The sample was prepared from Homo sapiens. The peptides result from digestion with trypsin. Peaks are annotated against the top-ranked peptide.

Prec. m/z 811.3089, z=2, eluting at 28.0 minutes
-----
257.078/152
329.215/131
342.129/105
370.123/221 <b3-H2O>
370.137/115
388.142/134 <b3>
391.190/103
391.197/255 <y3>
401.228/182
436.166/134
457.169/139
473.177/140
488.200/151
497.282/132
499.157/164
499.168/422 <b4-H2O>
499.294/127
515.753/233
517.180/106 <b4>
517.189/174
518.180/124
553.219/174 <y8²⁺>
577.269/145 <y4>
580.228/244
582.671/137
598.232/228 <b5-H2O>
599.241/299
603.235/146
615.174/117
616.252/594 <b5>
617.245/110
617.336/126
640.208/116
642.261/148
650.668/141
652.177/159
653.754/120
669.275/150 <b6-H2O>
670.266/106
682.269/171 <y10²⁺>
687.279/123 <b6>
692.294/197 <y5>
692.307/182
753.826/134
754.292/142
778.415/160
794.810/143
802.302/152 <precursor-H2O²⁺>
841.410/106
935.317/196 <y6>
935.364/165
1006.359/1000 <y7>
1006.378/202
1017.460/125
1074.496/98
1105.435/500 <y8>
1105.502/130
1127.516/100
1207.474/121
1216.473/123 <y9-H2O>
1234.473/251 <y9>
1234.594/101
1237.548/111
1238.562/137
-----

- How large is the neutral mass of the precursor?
  The m/z less the proton mass (1.00728), all multiplied by 2, is 1620.603 Da.

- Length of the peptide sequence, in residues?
  The peptide has 12 residues.

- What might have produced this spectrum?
  - EEEEVAY(ph)DWSER (prob. 99%)